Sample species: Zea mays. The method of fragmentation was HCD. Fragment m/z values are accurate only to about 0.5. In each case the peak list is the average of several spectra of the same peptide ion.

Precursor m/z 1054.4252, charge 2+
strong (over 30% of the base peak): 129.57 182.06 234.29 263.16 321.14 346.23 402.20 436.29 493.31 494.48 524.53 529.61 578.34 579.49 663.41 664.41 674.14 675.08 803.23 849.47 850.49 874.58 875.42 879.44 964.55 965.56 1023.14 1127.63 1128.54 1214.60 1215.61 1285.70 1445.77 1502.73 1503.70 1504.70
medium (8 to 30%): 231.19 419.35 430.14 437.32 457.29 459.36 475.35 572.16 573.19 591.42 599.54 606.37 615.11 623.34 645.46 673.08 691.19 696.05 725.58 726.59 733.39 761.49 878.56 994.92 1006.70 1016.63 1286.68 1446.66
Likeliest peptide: TEDM(ox)IGC(cam)ASYDGENIDSSK (99%)
Elemental formula: C83H130N22O38S2
Theoretical neutral mass: 2106.8358 Da
Order taken from the database: T1-E2, G12-I15, S18-K19
Identified fragments: b2 at 231.19, y2 at 234.29, y3 at 321.14, b3 at 346.23, y4-NH3 at 419.35, y4 at 436.29, y4 isotope at 437.32, b4-H2O at 475.35, b4 at 493.31, a5 at 578.34, b5 at 606.37, y6-H2O or b6-H2O at 645.46, y6 or b6 at 663.41, y8 at 849.47, y9 at 964.55, y9 isotope at 965.56, y10 at 1127.63, y10 isotope at 1128.54, y11 at 1214.60, y11 isotope at 1215.61, y12 at 1285.70, y12 isotope at 1286.68, y13 at 1445.77, y13 isotope at 1446.66, y14 at 1502.73, y14 isotope at 1503.70